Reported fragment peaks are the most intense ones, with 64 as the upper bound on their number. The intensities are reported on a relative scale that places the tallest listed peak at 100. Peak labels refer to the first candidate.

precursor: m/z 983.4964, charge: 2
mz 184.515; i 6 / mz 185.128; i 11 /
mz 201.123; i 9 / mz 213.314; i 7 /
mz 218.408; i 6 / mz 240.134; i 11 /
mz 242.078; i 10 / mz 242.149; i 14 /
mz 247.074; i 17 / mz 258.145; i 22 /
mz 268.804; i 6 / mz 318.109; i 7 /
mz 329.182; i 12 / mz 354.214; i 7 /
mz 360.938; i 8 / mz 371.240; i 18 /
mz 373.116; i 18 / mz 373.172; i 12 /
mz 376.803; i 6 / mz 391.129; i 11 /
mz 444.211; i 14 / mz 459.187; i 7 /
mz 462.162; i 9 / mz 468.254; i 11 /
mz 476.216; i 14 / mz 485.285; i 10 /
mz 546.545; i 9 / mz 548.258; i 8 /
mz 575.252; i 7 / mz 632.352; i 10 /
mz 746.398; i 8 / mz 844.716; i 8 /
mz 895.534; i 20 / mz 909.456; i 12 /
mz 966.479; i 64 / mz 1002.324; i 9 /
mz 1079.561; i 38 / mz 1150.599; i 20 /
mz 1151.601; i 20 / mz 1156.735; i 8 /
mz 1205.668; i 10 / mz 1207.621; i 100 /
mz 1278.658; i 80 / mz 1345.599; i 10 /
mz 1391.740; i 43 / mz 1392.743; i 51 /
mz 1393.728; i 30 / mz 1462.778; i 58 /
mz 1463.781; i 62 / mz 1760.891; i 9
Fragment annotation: IA internal = 185.128, SGI-18 internal = 240.134, GIA internal = 242.149, b2 = 247.074, SGI internal = 258.145, SGIA internal = 329.182, y3-17 = 354.214, y3 = 371.240, b4-18 = 373.116, DSGI internal = 373.172, b4 = 391.129, y4-17 = 468.254, y4 = 485.285, b6 = 575.252, y5 = 632.352, y6 = 746.398, y7 = 909.456, y8 = 966.479, y9 = 1079.561, y10 = 1150.599, y10 isotope = 1151.601, y11 = 1207.621, y12 = 1278.658, y13 = 1391.740, y13 isotope = 1392.743, y14 = 1462.778, y14 isotope = 1463.781
Candidates, best first:
1) MDSGIALAGALGYNFNPVR (prob. 0.99)
Modifications: none
Error: +0.2 ppm
Share of listed intensity explained: 76%
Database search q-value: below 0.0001
Protein: Hemagglutinin-related protein (CT0068, Q8KGA0)
Residues: 71-89
Measured neutral mass: 1964.978 Da
Residues the ladder does not order: M1-D2, S3-G4, P17-R19

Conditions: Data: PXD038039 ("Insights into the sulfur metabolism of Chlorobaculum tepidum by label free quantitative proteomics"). This sample is of Chlorobaculum tepidum TLS origin. Sample details: material: whole cell lysate; time: 20 hours post incubation. Proteins were subjected to digestion with trypsin. These are HCD spectra.